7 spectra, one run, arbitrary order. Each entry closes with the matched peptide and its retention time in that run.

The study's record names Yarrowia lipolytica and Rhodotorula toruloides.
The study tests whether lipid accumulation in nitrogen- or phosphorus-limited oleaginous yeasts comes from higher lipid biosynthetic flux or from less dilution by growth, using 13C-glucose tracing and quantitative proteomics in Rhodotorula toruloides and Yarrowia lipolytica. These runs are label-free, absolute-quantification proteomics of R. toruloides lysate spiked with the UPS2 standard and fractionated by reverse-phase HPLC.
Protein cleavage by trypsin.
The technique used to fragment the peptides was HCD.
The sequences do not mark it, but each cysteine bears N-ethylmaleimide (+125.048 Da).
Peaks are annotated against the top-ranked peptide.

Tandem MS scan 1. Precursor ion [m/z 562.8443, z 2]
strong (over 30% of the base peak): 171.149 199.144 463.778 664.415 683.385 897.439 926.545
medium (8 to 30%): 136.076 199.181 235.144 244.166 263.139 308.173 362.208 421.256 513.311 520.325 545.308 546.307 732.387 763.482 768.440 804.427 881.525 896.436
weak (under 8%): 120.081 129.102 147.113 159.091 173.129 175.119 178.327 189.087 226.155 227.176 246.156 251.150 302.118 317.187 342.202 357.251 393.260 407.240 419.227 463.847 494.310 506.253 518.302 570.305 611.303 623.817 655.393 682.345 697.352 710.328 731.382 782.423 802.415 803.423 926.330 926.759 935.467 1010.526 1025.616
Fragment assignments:
ion	m/z
y8	926.545
a2	171.149
y6	664.415
b2	199.144
y8++	463.778
y7	763.482
y2	244.166
b3	362.208
imm. Y	136.076
int VY-CO	235.144
b8	881.525
int GIHI	421.256
y9++	513.311
int GIH	308.173
int VY	263.139
b7	768.440
y3	357.251
y4	494.310
y9	1025.616
y1-H2O	129.102
int IH	251.150
y1	147.113
y2-H2O	226.155
b5	518.302
int VGIH	407.240
int VYVG	419.227
Potential peptides:
#1 VVYVGIHIPK, probability 0.99
RT (min): 54.0

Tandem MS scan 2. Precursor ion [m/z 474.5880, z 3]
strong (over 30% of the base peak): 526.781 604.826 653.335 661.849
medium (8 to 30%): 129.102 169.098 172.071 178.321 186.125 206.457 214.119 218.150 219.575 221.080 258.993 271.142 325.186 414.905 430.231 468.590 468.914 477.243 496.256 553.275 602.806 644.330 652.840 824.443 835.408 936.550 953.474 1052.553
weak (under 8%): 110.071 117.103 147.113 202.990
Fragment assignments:
ion	m/z
y11++	604.826
y9++	526.781
y12++	661.849
y12-NH3++	653.335
b3	271.142
y7	824.443
y2	218.150
y8++	477.243
y1-H2O	129.102
parent-NH3+++	468.914
y8	953.474
y9	1052.553
b11++	602.806
parent-H2O+++	468.590
y12-H2O++	652.840
int NG	172.071
y4	430.231
b2	214.119
a2	186.125
y1	147.113
imm. H	110.071
Potential peptides:
#1 VNGVVETHRPDAK, probability 0.99
RT (min): 16.8

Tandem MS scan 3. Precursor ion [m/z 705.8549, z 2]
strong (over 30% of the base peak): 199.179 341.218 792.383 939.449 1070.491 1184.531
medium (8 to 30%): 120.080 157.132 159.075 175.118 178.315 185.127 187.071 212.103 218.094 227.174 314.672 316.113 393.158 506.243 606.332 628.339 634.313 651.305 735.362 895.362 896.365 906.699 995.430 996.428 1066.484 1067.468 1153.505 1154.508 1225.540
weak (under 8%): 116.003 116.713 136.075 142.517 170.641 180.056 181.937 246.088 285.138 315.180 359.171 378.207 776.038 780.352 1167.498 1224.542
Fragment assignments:
ion	m/z
y7	792.383
y8	939.449
y10	1184.531
b3	341.218
y9	1070.491
a2	199.179
b2	227.174
int GT	159.075
y5	634.313
y1	175.118
int INMF	506.243
y6	735.362
int NMF	393.158
int NM-CO	218.094
imm. F	120.080
int NM	246.088
y10-NH3	1167.498
int INM	359.171
Potential peptides:
#1 IINMFGTTETQR, probability 0.99
RT (min): 56.7

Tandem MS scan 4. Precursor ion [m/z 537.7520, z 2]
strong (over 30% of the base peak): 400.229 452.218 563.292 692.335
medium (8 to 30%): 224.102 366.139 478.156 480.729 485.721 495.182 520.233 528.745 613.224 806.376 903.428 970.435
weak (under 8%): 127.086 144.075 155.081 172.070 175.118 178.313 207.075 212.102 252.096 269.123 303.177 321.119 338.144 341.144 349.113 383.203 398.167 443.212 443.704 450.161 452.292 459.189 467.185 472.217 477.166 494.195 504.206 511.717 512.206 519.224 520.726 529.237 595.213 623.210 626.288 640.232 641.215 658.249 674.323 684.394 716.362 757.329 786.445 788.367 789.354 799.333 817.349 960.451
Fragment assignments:
ion	m/z
y4	400.229
y8++	452.218
y5	563.292
y6	692.335
y7	806.376
y9++	480.729
parent-H2O++	528.745
y8	903.428
b5-NH3	495.182
b4-NH3	366.139
int PN	212.102
y3	303.177
y9-NH3++	472.217
b2	172.070
y6-H2O	674.323
y1	175.118
b3	269.123
int PNE	341.144
b6-NH3	658.249
b3-NH3	252.096
y8-NH3++	443.704
y8-H2O++	443.212
a2	144.075
y7-H2O	788.367
y9	960.451
y7-NH3	789.354
y4-NH3	383.203
int GPNE	398.167
int GP-CO	127.086
int PNEY	504.206
b5	512.206
b5-H2O	494.195
parent-NH3++	529.237
int GP	155.081
Potential peptides:
#1 NGPNEYPGAR, probability 0.99
RT (min): 19.0

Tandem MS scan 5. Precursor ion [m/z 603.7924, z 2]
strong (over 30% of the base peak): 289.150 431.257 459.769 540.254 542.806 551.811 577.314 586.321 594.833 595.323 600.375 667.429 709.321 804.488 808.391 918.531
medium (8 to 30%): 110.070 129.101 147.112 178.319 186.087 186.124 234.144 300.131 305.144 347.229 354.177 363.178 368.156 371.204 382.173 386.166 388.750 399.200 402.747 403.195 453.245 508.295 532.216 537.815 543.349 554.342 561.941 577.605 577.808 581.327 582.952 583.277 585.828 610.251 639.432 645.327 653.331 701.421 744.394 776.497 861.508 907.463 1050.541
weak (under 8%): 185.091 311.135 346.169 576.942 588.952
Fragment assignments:
ion	m/z
y7	808.391
y6	709.321
b5-NH3	382.173
y2	234.144
b5	399.200
y5	610.251
y7-CH4SO	744.394
b4	300.131
b3	186.087
a5	371.204
y8	907.463
y1	147.112
y1-H2O	129.101
Potential peptides:
#1 GGANVVVNDM(+15.99)SK, probability 0.99
RT (min): 22.9

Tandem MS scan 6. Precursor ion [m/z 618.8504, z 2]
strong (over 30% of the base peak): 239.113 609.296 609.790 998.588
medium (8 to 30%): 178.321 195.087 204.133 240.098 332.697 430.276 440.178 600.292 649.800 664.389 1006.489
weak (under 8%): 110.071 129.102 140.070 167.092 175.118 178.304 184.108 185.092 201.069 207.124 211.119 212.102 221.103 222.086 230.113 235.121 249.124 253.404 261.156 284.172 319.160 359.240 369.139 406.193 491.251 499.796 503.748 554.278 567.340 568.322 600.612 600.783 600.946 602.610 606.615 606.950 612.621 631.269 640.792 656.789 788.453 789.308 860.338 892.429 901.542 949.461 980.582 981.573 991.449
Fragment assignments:
ion	m/z
y9	998.588
b2	239.113
y9++	499.796
y7	788.453
a2	211.119
y9-H2O	980.582
y2	261.156
y1-H2O	129.102
y8	901.542
imm. H	110.071
y9-NH3	981.573
y10++	568.322
y4	491.251
b2-H2O	221.103
Potential peptides:
#1 THPLLIATENK, probability 0.99
RT (min): 36.9

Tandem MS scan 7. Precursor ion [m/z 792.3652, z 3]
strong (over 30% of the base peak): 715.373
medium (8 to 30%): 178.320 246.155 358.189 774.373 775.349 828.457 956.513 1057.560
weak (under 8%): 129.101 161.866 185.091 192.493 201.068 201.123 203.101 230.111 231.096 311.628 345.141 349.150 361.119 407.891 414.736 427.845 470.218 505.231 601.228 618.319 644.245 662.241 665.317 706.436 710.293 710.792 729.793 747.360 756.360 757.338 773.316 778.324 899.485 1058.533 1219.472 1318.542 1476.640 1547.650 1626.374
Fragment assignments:
ion	m/z
y7	715.373
y11	1057.560
y7++	358.189
y10	956.513
y2	246.155
y8	828.457
b10	1219.472
b6	662.241
y6	618.319
b14	1547.650
int TGA	230.111
b2	231.096
b3	345.141
y9	899.485
a2	203.101
int PS	185.091
b11	1318.542
int VT	201.123
b6-H2O	644.245
int NMD	361.119
y8++	414.736
Potential peptides:
#1 TENMDAIDTCVTGALPSVADAR, probability 0.99
RT (min): 82.0